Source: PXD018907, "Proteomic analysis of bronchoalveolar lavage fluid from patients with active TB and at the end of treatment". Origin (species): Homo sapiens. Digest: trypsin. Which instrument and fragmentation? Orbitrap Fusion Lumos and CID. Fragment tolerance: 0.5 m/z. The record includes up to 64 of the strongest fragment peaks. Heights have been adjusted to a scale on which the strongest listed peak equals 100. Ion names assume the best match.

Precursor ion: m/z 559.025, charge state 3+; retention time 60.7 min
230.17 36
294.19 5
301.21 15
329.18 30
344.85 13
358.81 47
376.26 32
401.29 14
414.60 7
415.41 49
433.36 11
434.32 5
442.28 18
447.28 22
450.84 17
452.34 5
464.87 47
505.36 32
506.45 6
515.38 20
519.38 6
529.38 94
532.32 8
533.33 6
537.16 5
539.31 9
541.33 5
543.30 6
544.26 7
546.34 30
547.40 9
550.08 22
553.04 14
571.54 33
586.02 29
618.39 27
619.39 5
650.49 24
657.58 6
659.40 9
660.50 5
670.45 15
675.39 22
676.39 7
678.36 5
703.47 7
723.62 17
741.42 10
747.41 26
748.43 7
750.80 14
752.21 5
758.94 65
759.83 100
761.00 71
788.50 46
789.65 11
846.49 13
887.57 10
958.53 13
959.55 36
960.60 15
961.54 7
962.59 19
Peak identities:
376.26  y1 +K(tmt)
505.36  y2 +E
618.39  y3 +I
747.41  y4 +E
846.49  y5 +V
959.55  y6 +L
294.19  b1^2+ +(tmt)-K(tmt)
358.81  b2^2+ +Q(deam)
415.41  b3^2+ +L
464.87  b4^2+ +V
529.38  b5^2+ +E
586.02  b6^2+ +I
650.49  b7^2+ +E
553.04  precursor-H2O^3+
506.45  y2 isotope
619.39  y3 isotope
748.43  y4 isotope
960.60  y6 isotope
Proposed sequence: (tmt)-K(tmt)Q(deam)LVEIEK(tmt) (very strong)
Modifications: a TMT 6/10/11-plex tag on the N-terminus, a TMT 6/10/11-plex tag on K1, deamidation on Q2 and a TMT 6/10/11-plex tag on K8; Chemical formula: C68[13C]12H138N13[15N]3O21; Intensity explained: 38%; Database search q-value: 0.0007; Measured neutral mass: 1674.053 Da